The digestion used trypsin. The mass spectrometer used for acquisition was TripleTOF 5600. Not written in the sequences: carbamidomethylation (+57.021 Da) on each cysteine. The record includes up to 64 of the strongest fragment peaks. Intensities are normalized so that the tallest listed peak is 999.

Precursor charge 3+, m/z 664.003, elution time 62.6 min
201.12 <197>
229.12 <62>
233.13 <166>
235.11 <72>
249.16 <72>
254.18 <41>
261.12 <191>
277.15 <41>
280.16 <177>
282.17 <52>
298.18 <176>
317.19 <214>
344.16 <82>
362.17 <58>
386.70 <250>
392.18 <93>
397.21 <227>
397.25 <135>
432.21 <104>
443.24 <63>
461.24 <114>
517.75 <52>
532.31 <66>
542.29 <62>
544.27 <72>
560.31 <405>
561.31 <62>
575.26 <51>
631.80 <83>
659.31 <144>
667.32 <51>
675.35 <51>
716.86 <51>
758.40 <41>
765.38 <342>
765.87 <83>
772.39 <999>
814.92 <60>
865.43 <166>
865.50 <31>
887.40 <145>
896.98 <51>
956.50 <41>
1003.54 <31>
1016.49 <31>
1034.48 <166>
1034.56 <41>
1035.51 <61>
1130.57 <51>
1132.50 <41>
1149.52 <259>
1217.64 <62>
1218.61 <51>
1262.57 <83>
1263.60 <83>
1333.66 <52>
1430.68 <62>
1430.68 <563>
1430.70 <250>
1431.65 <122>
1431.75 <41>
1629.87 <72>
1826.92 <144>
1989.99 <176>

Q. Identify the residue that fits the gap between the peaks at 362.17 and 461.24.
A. The spacing of 99.07 matches valine (V), whose residue mass is 99.07.

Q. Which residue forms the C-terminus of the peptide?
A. R, that is, arginine.

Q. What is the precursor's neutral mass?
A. Neutral mass: 1988.987 Da; formula: (m/z − 1.00728) × 3.

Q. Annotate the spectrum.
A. y7 772.39, b13 1430.68, b5 560.31, y14^2 765.38, y10 1149.52, y7^2 386.70, y3 317.19, internal TV 201.12, b2 261.12, internal PTV 298.18, precursor 1989.99, y16^2 865.43, y9 1034.48, a2 233.13, y8 887.40, y17 1826.92, b4 461.24, y4 432.21, y11^2 631.80, b3-H2O 344.16, internal PAIDF 544.27, a5 532.31, b5-H2O 542.29, y15^2 814.92, b3 362.17, y9^2 517.75, y12 1333.66, y6 675.35, b11 1218.61, y10^2 575.26, y12^2 667.32, b9 956.50, y10-NH3 1132.50, y9-H2O 1016.49

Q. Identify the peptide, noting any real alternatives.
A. YPTVVPAIDFDPDKDAAR, probability 0.99